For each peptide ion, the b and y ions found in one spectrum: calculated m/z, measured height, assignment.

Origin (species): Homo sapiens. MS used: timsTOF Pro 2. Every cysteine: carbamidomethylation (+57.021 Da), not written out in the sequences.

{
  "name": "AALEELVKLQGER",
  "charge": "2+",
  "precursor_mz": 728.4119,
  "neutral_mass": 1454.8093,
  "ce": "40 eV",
  "m_z": [256.17, 361.18, 489.24, 514.25, 602.33, 627.33, 726.40, 730.42, 829.49, 942.57, 967.58, 1071.62, 1095.64, 1200.66, 1313.74],
  "y": [48, 54, 100, 81, 46, 7, 49, 37, 41, 16, 42, 5, 38, 31, 27],
  "annotation": ["b3+", "y3+", "y4+", "b5+", "y5+", "b6+", "b7+", "y6+", "y7+", "y8+", "b9+", "y9+", "b10+", "y10+", "y11+"]
}

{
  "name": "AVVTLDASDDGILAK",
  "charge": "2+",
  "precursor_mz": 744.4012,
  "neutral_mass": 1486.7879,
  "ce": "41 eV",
  "m_z": [270.18, 501.34, 731.39, 872.44, 889.46, 1117.57, 1157.57, 1218.62],
  "y": [72, 76, 100, 51, 69, 28, 67, 46],
  "annotation": ["b3+", "y5+", "y7+", "b9+", "y9+", "y11+", "b12+", "y12+"]
}

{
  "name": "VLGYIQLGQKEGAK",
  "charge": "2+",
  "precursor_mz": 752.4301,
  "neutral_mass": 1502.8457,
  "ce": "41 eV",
  "m_z": [270.18, 275.17, 404.21, 433.24, 532.31, 546.33, 660.37, 674.39, 717.39, 787.47, 830.47, 958.53, 972.55, 1071.62, 1229.69, 1234.68, 1286.71, 1291.70, 1404.78],
  "y": [51, 40, 36, 32, 57, 54, 34, 41, 71, 32, 34, 100, 26, 15, 29, 5, 18, 36, 12],
  "annotation": ["b3+", "y3+", "y4+", "b4+", "y5+", "b5+", "y6+", "b6+", "y7+", "b7+", "y8+", "y9+", "b9+", "y10+", "b11+", "y11+", "b12+", "y12+", "y13+"]
}

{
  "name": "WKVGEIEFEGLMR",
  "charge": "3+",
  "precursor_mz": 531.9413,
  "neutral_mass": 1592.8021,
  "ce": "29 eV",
  "m_z": [476.26, 600.31, 605.31, 713.40, 752.38, 842.44, 881.42],
  "y": [25, 42, 100, 45, 68, 52, 26],
  "annotation": ["y4+", "b5+", "y5+", "b6+", "y6+", "b7+", "y7+"]
}

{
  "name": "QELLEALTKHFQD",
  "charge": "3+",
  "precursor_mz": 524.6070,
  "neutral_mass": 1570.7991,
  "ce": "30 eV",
  "m_z": [262.10, 388.19, 409.17, 444.73, 480.25, 484.28, 544.77, 546.23, 582.32, 601.31, 613.32, 657.86, 674.33, 775.37, 888.46, 959.49, 1088.54],
  "y": [67, 66, 49, 100, 42, 34, 70, 26, 44, 53, 57, 57, 43, 66, 38, 48, 40],
  "annotation": ["y2+", "y6++", "y3+", "y7++", "y8++", "b4+", "y9++", "y4+", "b10++", "y10++", "b5+", "y11++", "y5+", "y6+", "y7+", "y8+", "y9+"]
}

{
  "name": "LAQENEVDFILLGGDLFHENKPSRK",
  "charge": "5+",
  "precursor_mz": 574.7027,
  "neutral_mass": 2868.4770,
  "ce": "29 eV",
  "m_z": [487.30, 571.81, 628.35, 685.32, 685.86, 742.88, 784.38, 799.43, 855.97, 899.41, 1046.48, 1159.56],
  "y": [67, 69, 66, 55, 79, 63, 54, 85, 100, 50, 22, 54],
  "annotation": ["y4+", "y9++", "y10++", "b6+", "y11++", "y13++", "b7+", "y14++", "y15++", "b8+", "b9+", "b10+"]
}

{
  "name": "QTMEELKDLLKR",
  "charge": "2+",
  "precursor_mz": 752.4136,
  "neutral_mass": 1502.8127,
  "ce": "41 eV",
  "m_z": [416.30, 529.38, 732.32, 772.50, 885.59, 975.45, 1014.63, 1143.67, 1274.71, 1375.76],
  "y": [49, 58, 100, 49, 27, 18, 42, 93, 79, 23],
  "annotation": ["y3+", "y4+", "b6+", "y6+", "y7+", "b8+", "y8+", "y9+", "y10+", "y11+"]
}

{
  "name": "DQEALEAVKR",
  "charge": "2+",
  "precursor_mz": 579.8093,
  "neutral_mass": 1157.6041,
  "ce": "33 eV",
  "m_z": [373.14, 444.17, 473.32, 602.36, 715.45, 757.34, 786.48, 915.53],
  "y": [100, 71, 33, 78, 57, 75, 96, 81],
  "annotation": ["b3+", "b4+", "y4+", "y5+", "y6+", "b7+", "y7+", "y8+"]
}

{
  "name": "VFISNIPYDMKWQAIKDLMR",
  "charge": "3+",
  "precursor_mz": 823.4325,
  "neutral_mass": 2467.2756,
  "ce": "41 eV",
  "m_z": [247.14, 360.23, 447.26, 561.30, 674.39, 710.38, 846.49, 897.96, 974.55, 1011.52, 1055.03, 1111.58, 1160.62, 1185.11],
  "y": [13, 100, 5, 14, 11, 12, 23, 25, 13, 16, 4, 14, 16, 13],
  "annotation": ["b2+", "b3+", "b4+", "b5+", "b6+", "y11++", "y7+", "y14++", "y8+", "y16++", "y17++", "y18++", "y9+", "y19++"]
}